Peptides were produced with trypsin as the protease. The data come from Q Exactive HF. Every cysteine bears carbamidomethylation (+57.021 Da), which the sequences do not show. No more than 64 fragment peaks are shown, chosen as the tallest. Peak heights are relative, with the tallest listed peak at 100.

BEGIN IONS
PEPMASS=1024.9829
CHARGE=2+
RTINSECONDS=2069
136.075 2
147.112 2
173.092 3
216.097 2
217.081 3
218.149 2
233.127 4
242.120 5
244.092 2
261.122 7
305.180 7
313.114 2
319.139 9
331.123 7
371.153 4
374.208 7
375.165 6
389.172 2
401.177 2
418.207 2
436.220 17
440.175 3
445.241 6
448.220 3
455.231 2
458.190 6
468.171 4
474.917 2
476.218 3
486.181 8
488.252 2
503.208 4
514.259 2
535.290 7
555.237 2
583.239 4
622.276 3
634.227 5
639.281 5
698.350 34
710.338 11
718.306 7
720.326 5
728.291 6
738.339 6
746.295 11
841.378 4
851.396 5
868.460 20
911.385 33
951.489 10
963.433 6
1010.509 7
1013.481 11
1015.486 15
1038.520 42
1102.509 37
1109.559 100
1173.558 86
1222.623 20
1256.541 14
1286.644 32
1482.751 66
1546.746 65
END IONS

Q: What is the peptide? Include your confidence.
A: TASENPYIASM[Oxidation]GIYVMSAK
ID confidence: 99%

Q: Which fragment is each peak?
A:
147.112: y1
218.149: y2
305.180: y3
436.220: y4
535.290: y5
698.350: y6
868.460: y8
1015.486: y9
1173.558: y11
1286.644: y12
1546.746: y14
173.092: b2
503.208: b5
418.207: y4-18
951.489: y9-64
1038.520: y10-64
1109.559: y11-64
1482.751: y14-64
371.153: b4-18
486.181: b5-17
583.239: b6-17
746.295: b7-17
216.097: internal EN-28
217.081: internal SE
233.127: internal PY-28
244.092: internal EN
261.122: internal PY
313.114: internal SEN-18
331.123: internal SEN
374.208: internal PYI
375.165: internal NPY
445.241: internal PYIA
488.252: internal NPYI
136.075: imm. Y

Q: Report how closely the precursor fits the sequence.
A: A theoretical m/z of 1024.9870 puts the error at -4.0 ppm.

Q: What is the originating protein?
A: glucose-1-phosphate adenylyltransferase (PPAR00522_LOCUS19355, A0A7S0VIW4, Polytomella parva), residues 24 to 42.

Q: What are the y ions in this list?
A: y1, y2, y3, y4, y5, y6, y8, y9, y11, y12 and y14.

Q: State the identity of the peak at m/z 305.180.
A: The signal at m/z 305.180 corresponds to y3, namely the last 3 residues (SAK), charge 1+.